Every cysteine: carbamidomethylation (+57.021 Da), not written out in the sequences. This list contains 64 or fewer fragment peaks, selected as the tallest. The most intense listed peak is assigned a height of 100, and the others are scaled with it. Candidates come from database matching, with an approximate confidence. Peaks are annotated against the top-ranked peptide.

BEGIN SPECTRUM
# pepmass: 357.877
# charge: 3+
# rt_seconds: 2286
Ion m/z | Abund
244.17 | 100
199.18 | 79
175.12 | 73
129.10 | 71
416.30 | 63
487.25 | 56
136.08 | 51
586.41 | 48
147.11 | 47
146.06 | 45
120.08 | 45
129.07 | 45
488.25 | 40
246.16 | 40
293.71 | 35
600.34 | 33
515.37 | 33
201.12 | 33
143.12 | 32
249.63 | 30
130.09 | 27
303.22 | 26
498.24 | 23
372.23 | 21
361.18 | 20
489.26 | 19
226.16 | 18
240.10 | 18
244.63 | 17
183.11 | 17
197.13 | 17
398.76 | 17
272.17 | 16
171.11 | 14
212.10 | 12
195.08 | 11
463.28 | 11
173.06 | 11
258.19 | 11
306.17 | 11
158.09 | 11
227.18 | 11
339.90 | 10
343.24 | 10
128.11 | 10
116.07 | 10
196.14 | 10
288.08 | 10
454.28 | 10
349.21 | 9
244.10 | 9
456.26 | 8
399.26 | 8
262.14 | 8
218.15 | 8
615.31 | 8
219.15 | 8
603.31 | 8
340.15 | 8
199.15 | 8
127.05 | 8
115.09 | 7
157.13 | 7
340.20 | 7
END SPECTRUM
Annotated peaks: y1 +R = 175.12 | y2 +K = 303.22 | y3 +L = 416.30 | y4 +V = 515.37 | y4 2+ = 258.19 | y5 +A = 586.41 | y5 2+ = 293.71 | y6 2+ +V = 343.24 | y1-NH3 = 158.09 | y7-H2O 2+ = 398.76 | y8-NH3 2+ = 463.28 | b2-H2O = 240.10
Possible peptides:
#1 EQEVAVLKR, confident, 99%
PTMs: none; Molecular formula: C46H82N14O15; Bonds covered: 6 of 8; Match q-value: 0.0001; Neutral mass: 1070.609 Da; Residues the ladder does not order: E1-E3

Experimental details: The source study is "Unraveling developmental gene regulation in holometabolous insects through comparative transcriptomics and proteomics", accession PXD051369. organism=Bombyx mori. Recorded for this sample: material: whole animal; time: pupa, day 3 post-pupation; stage: pupa. Enzyme: trypsin. Fragmentation: HCD; instrument: Orbitrap Exploris 480.